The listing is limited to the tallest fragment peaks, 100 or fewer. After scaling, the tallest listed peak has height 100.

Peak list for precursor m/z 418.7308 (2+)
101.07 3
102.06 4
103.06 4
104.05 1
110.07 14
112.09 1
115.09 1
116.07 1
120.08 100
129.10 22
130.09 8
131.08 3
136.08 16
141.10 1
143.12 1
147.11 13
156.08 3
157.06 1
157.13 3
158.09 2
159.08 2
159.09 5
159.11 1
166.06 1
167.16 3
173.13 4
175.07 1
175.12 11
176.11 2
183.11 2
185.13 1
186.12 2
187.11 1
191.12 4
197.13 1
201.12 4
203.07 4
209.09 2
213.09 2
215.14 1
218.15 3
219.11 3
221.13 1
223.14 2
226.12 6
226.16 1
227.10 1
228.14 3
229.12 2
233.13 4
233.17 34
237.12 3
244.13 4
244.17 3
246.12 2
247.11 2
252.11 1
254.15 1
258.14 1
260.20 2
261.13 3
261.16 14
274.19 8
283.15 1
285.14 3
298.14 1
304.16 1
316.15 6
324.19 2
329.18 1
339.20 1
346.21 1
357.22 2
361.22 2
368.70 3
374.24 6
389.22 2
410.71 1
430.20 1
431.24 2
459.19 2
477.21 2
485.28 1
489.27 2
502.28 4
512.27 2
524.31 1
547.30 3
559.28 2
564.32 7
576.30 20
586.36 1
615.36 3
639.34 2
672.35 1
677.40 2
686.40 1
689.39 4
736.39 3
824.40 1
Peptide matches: {"FISDLNK": "99%"}
Modified residues: none | Elemental formula: C38H61N9O12 | Cleavages seen: 6 of 6 | Protein match: Uncharacterized protein (CAALFM_C105660CA, A0A1D8PDK7) | Position in protein: 89-95
Peak labels: 120.08 is F immonium | 233.17 is a2 | 129.10 is y1-H2O | 576.30 is b5 | 261.16 is b2 | 147.11 is y1 | 130.09 is y1-NH3 | 374.24 is y3 | 316.15 is internal-ISD | 244.13 is y2-NH3 | 201.12 is internal-IS | 173.13 is internal-IS-CO | 203.07 is internal-SD | 689.39 is y6 | 228.14 is internal-LN | 489.27 is y4 | 229.12 is internal-DL | 183.11 is internal-IS-H2O | 559.28 is y5-NH3 | 357.22 is y3-NH3 | 175.07 is internal-SD-CO | 430.20 is internal-SDLN | 298.14 is internal-ISD-H2O | 672.35 is b6-H2O

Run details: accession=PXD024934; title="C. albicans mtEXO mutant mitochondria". This one is from Candida albicans. The sample: material: isolated mitochondria; extract: FASP trypsin digest. The digest was prepared with trypsin. Recorded with HCD fragmentation (instrument: LTQ Orbitrap Elite).